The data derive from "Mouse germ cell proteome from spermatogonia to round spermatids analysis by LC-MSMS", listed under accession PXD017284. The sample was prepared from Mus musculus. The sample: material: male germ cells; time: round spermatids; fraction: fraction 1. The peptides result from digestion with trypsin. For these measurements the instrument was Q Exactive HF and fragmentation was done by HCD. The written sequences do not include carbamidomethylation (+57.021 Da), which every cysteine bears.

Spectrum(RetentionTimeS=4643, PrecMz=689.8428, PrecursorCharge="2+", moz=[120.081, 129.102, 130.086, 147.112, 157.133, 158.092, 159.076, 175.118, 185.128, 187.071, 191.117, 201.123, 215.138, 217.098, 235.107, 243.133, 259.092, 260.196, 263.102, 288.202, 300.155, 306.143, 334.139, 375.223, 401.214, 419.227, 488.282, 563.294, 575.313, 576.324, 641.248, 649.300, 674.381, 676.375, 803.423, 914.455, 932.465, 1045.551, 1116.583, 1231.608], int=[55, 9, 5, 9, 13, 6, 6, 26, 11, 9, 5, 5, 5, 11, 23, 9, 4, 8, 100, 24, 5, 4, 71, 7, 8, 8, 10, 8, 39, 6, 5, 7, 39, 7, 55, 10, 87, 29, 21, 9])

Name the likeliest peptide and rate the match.
FDALEEVSAELR - 0.99

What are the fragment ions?
175.118 y1, 288.202 y2, 488.282 y4, 575.313 y5, 674.381 y6, 803.423 y7, 932.465 y8, 1045.551 y9, 1116.583 y10, 1231.608 y11, 263.102 b2, 334.139 b3, 158.092 y1-NH3, 914.455 y8-H2O, 235.107 a2, 306.143 a3, 157.133 internal-AL-CO, 159.076 internal-SA, 185.128 internal-AL, 187.071 internal-DA, 215.138 internal-LE-CO, 243.133 internal-LE, 259.092 internal-EE, 300.155 internal-DAL, 120.081 immonium F

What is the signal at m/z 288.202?
The annotation at m/z 288.202 is y2, which stands for the last 2 residues (LR), charge 1+.

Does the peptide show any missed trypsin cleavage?
No missed sites.